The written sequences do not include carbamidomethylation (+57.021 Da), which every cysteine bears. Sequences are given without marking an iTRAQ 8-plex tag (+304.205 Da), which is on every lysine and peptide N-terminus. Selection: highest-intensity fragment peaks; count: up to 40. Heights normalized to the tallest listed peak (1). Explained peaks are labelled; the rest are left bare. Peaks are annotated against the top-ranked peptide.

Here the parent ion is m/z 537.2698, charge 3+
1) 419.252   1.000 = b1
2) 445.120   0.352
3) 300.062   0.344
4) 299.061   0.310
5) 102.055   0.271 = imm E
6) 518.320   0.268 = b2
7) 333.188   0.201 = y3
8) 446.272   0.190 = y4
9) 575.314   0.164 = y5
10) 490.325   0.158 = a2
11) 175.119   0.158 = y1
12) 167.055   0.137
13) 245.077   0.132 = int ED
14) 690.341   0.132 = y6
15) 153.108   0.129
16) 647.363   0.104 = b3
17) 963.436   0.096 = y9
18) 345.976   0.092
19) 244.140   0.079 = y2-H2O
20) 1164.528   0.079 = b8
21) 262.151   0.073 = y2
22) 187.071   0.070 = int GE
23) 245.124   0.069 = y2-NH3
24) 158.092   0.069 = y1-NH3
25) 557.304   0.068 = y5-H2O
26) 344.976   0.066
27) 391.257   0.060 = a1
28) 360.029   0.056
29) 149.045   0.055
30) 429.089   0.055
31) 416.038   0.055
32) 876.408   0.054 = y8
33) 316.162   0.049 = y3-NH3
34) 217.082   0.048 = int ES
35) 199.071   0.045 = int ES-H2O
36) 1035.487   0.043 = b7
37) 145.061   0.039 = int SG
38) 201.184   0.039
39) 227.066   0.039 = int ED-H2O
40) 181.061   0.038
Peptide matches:
1. NVESGEDELASR: 99%
Elemental formula: C58[13C]7H108N19[15N]O27
Calculated monoisotopic mass: 1608.7898 Da
Mass error: -1.4 ppm
Intensity explained: 68%
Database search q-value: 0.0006
Neutral mass: 1608.788 Da
Residues whose order the peaks leave open: G5-E6

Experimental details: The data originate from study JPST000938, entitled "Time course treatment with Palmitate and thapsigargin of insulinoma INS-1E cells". organism=Rattus rattus. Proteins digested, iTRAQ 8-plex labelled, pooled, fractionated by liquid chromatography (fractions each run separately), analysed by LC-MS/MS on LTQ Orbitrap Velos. Proteins were digested with trypsin. The peptide ions were fragmented by HCD; the mass spectrometer was LTQ Orbitrap Velos.